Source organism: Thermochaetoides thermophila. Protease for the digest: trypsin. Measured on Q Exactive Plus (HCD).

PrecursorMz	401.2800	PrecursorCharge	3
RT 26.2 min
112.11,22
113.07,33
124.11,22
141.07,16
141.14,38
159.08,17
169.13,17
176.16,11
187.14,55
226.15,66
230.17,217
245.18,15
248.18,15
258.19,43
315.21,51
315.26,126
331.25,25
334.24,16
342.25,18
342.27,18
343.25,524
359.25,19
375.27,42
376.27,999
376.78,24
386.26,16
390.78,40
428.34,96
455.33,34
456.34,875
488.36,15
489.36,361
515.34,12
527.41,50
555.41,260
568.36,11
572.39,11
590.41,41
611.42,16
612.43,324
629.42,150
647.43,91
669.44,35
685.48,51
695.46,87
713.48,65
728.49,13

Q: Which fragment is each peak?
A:
141.07  GT-H2O internal
159.08  GT internal
230.17  whole tag
245.18  y2++
315.21  y4-H2O++
315.26  a1
343.25  b1
359.25  y1-NH3
376.27  y1
428.34  a2
456.34  b2
489.36  y2
527.41  a3
555.41  b3
572.39  y3-H2O
590.41  y3
612.43  b4
629.42  y4-H2O
647.43  y4
685.48  a5
695.46  b5-H2O
713.48  b5
728.49  y5-H2O

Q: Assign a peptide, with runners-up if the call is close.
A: (+229.16)-LLVGTLK(+229.16) (99%)

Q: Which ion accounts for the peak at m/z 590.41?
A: The peak at m/z 590.41 is y3: the last 3 residues (TLK), charge 1+.